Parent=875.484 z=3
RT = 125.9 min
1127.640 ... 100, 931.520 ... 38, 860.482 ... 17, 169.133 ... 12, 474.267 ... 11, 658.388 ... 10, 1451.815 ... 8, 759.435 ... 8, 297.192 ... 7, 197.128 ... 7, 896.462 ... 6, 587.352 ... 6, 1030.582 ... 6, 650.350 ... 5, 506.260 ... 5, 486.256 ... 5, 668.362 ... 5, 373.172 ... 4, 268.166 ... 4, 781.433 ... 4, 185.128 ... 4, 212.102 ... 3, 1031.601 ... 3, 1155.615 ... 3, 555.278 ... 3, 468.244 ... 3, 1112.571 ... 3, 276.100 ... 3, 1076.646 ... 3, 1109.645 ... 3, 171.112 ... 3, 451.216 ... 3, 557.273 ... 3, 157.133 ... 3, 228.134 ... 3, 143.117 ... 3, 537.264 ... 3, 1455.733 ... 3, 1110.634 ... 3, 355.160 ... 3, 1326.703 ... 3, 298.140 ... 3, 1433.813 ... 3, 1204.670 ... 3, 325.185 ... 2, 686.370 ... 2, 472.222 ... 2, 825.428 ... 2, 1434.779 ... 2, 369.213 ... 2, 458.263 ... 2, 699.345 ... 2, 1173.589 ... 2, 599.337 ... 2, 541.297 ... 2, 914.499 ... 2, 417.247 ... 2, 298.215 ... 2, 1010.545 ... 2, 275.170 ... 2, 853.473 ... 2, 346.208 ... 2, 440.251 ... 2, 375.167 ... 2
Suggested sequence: GIDSLLSIVQM[Oxidation]PGGIPVATTAIGAAGAK
Certainty: 70%
Not ruled out: GLDSLLSIVQM[Oxidation]PGGIPVATTAIGAAGAK - 30%
Measured neutral mass: 2623.430 Da
Labelled peaks under the best match: {"143.117": "a2", "157.133": "int AI-CO", "169.133": "int PV-CO", "171.112": "b2", "185.128": "int AI", "197.128": "int PV", "212.102": "int PGG", "228.134": "int VQ", "268.166": "int GIP", "275.170": "y3", "276.100": "int QM[Oxidation]", "325.185": "int PGGI", "346.208": "y4", "355.160": "b4-H2O", "369.213": "int PVAT", "373.172": "b4", "375.167": "int VQM[Oxidation]", "417.247": "y5", "458.263": "a5", "468.244": "b5-H2O", "472.222": "int VQM[Oxidation]P", "474.267": "y6", "486.256": "b5", "541.297": "int PVATTA", "587.352": "y7", "599.337": "b6", "658.388": "y8", "668.362": "b7-H2O", "686.370": "b7", "759.435": "y9", "860.482": "y10", "914.499": "y11-NH3", "931.520": "y11", "1030.582": "y12", "1127.640": "y13", "1155.615": "b11-H2O", "1433.813": "y17-H2O", "1451.815": "y17"}

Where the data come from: The analysed material came from Staphylococcus aureus. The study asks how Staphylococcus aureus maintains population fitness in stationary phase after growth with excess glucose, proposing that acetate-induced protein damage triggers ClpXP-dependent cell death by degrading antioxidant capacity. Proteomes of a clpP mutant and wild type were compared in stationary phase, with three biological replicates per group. Proteins were proteolysed with trypsin. Run on Orbitrap Fusion Lumos.